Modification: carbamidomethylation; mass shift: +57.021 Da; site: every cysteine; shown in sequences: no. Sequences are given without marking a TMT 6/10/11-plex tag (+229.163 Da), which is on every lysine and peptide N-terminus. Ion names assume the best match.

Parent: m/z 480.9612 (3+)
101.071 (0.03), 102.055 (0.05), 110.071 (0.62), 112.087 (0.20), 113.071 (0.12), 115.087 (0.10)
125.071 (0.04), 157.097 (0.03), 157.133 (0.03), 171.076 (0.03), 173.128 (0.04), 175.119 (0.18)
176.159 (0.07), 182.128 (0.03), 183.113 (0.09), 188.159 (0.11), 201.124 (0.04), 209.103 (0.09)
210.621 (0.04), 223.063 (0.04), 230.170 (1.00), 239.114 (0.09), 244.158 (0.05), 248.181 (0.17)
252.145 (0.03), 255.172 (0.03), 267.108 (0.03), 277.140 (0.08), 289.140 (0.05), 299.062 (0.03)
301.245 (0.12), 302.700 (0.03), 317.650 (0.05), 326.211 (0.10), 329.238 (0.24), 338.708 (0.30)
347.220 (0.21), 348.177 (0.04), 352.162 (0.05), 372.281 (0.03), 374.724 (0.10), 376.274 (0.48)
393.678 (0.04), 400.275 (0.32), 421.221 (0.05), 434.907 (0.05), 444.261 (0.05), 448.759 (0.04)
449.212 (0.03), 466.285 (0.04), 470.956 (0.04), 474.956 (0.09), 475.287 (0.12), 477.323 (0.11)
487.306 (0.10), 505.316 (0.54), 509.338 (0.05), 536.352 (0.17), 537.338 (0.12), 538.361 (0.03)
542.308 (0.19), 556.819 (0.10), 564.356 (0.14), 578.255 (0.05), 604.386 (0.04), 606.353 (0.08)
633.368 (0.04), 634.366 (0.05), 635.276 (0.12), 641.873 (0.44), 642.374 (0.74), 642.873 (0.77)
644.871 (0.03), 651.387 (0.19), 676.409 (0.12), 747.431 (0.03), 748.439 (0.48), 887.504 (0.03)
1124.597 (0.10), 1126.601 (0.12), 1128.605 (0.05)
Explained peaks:
376.274	y1
477.323	y2
564.356	y3
651.387	y4
748.439	y5
374.724	y5++
556.819	y8++
329.238	b1
400.275	b2
537.338	b3
347.220	b4++
634.366	y4-NH3
444.261	y6-NH3++
676.409	b4-NH3
338.708	b4-NH3++
301.245	a1
372.281	a2
509.338	a3
474.956	precursor-H2O+++
475.287	precursor-NH3+++
110.071	immonium H
112.087	immonium R-NH3
230.170	tag ion
Hits:
- VAHRPSSTK [99%]
PTMs: only the fixed ones | Elemental formula: C57[13C]8H111N17[15N]2O17 | Calculated monoisotopic mass: 1439.8614 Da | Precursor mass error: +0.2 ppm | Explained intensity: 47% | Bonds covered: 8 of 8 | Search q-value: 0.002 | Neutral mass: 1439.862 Da | Peptide ends: one end was not made by the enzyme | Residues whose order the peaks leave open: none

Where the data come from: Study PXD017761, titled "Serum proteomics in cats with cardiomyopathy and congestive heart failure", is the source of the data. Derived from Felis catus. Serum proteins reduced (DTT), alkylated (IAA), acetone-precipitated, trypsin-digested, TMT sixplex labelled with pooled internal standard (126); nanoLC C18 120 min gradient on Q Exactive Plus, positive DDA Top8, HCD. Sample details: material: serum. Cleaved with trypsin.